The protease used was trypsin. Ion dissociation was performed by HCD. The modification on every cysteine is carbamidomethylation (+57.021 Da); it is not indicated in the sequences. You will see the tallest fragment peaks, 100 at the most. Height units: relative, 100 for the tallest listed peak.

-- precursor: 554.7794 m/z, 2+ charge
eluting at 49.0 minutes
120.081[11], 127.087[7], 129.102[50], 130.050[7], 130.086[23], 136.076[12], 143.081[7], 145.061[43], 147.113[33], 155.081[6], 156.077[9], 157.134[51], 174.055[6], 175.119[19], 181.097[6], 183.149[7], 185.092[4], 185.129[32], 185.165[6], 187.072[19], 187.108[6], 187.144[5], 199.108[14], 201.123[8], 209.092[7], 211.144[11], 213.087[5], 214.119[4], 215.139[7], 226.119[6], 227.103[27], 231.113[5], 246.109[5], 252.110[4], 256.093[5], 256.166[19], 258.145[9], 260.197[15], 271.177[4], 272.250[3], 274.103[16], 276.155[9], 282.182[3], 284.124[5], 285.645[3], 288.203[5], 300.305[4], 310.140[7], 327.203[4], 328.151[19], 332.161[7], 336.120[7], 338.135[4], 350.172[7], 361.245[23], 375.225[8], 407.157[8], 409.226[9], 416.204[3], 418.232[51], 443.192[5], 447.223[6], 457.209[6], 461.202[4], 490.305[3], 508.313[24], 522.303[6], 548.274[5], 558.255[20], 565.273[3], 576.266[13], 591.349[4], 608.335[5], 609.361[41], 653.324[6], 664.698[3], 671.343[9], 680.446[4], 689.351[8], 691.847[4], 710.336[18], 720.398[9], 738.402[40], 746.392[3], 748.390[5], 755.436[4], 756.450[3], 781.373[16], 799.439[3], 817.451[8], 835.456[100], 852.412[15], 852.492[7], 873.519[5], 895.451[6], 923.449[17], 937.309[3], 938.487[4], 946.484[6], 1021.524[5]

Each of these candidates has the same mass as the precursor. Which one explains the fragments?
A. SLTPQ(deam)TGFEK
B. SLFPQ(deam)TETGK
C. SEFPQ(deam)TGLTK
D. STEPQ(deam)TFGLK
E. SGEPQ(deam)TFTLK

Selected: E, SGEPQ(deam)TFTLK. For the b and y ions, the match counts are 5 for A, 3 for B, 4 for C, 3 for D and 11 for E.

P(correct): 99%
Ion assignments: {"immonium F": 120.081, "y1-18": 129.102, "y1-17": 130.086, "b2": 145.061, "y1": 147.113, "a3": 246.109, "b3-18": 256.093, "y2": 260.197, "b3": 274.103, "int. GEP": 284.124, "int. PQ(deam)T-18": 310.140, "int. PQ(deam)T": 328.151, "int. TFT-18": 332.161, "int. TFT": 350.172, "y3": 361.245, "y7-18^2+": 409.226, "y7^2+": 418.232, "y4-18": 490.305, "y4": 508.313, "int. PQ(deam)TFT": 576.266, "y5-18": 591.349, "y5": 609.361, "int. PQ(deam)TFTL": 689.351, "y6-18": 720.398, "y6": 738.402, "y7-18": 817.451, "y7": 835.456, "y8-18": 946.484, "y9": 1021.524}